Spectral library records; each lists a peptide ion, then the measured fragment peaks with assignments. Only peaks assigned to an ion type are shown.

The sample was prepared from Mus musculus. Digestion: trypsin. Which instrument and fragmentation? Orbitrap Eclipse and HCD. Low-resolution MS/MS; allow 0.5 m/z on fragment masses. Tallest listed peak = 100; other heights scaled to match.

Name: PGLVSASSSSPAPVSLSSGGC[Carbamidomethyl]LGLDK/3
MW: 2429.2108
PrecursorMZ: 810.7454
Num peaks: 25
262.12 23 y2
268.22 11 b3
367.28 14 b4
432.25 33 y4
454.28 13 b5
545.33 27 y5
569.70 20 b13²⁺
619.40 23 b14²⁺
653.80 13 b15-H2O²⁺
662.94 21 b15²⁺
695.82 20 y14²⁺
762.52 20 y7
763.42 11 y7 iso1
786.52 11 b9
819.38 50 y8
820.42 31 y8 iso1
873.41 21 b10
874.47 11 b10 iso1
906.47 55 y9
907.53 32 y9 iso1
953.52 11 y20²⁺
993.57 93 y10
994.58 43 y10 iso1
1041.54 100 b12
1042.54 65 b12 iso1
Probability correct: 99%

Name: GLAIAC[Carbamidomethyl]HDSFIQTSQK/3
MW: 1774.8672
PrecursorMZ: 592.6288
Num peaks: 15
242.14 19 b3
275.23 5 y2
445.25 10 y4-H2O
463.20 9 y4
469.70 7 y8²⁺
595.83 18 y10²⁺
675.76 14 y11²⁺
687.37 5 y6-NH3
704.29 7 y6
711.42 56 y12²⁺
767.83 25 y13²⁺
803.59 100 y14²⁺
938.48 25 y8
1053.58 9 y9
1072.44 7 b10
Probability correct: 99%